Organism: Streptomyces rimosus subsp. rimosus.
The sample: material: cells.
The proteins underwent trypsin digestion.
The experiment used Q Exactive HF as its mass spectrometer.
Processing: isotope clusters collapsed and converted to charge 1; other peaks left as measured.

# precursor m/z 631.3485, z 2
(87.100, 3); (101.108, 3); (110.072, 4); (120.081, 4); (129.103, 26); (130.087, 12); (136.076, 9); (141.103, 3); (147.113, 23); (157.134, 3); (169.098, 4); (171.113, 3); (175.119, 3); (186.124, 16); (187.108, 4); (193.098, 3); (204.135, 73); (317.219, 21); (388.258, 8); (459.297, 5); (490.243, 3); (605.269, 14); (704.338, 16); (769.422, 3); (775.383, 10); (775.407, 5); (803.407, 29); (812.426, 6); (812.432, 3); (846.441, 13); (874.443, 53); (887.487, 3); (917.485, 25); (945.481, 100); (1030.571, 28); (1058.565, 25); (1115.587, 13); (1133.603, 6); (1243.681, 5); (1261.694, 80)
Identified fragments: 945.481 is b9; 1261.694 is precursor; 204.135 is y2; 874.443 is b8; 803.407 is b7; 1030.571 is a10; 129.103 is y1-H2O; 917.485 is a9; 1058.565 is b10; 147.113 is y1; 317.219 is y3; 186.124 is y2-H2O; 704.338 is b6; 605.269 is b5; 1115.587 is b11; 130.087 is y1-NH3; 388.258 is y4; 459.297 is y5; 775.407 is a7; 187.108 is y2-NH3; 120.081 is Imm-F; 171.113 is int. VA; 887.487 is y9; 101.108 is Imm-K; 490.243 is b4
Top candidate: AFRDDVVAAIGK
How sure: 0.99
Runners-up: none
Modifications: none
Formula: C56H92N16O17
Calculated mass: 1260.6826 Da
Explained intensity: 88%
Bonds covered: 9 of 11
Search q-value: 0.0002
Species: Streptomyces rimosus
Neutral mass: 1260.682 Da
Order taken from the database: A1-R3